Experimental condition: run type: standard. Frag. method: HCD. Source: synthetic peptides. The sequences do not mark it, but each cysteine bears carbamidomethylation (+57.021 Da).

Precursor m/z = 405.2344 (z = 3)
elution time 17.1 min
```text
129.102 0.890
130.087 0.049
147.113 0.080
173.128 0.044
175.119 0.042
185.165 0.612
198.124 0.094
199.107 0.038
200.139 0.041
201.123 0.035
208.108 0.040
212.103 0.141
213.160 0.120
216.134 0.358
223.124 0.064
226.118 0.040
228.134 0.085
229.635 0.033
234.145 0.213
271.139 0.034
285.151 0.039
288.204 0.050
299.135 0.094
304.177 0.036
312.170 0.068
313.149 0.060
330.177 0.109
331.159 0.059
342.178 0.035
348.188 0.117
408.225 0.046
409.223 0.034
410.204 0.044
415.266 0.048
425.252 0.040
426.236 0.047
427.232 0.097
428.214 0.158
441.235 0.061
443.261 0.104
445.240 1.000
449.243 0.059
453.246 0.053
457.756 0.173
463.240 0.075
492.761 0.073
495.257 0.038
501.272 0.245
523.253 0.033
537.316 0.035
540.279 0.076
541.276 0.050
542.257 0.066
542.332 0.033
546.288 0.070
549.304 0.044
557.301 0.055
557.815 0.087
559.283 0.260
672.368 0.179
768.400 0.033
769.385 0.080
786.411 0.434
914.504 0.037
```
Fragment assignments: {"y(1)": 147.113, "y(2)": 234.145, "y(3)": 348.188, "y(4)": 445.240, "y(4)^2": 223.124, "y(5)": 559.283, "y(6)": 672.368, "y(7)": 786.411, "y(8)": 914.504, "y(8)^2": 457.756, "y(9)^2": 501.272, "y(10)^2": 557.815, "b(2)": 213.160, "b(5)": 542.332, "y(1)-18": 129.102, "y(1)-17": 130.087, "y(2)-18": 216.134, "y(3)-18": 330.177, "y(3)-17": 331.159, "y(4)-18": 427.232, "y(4)-17": 428.214, "y(5)-18": 541.276, "y(5)-17": 542.257, "y(5)-18^2": 271.139, "y(7)-18": 768.400, "y(7)-17": 769.385, "y(8)-17^2": 449.243, "y(9)-17^2": 492.761, "y(10)-17^2": 549.304, "a(2)": 185.165, "internal LS-28": 173.128, "internal NL-28": 200.139, "internal LS": 201.123, "internal NP": 212.103, "internal NL": 228.134, "internal PNS": 299.135, "internal NLN": 342.178, "internal LSKN": 443.261}
Interpretation: VLSKNLNPNSK
Confidence: almost certain, 99%
Modified residues: none; Molecular formula: C52H92N16O17; Calculated monoisotopic mass: 1212.6826 Da; Precursor error: -1.0 ppm; Measured neutral mass: 1212.681 Da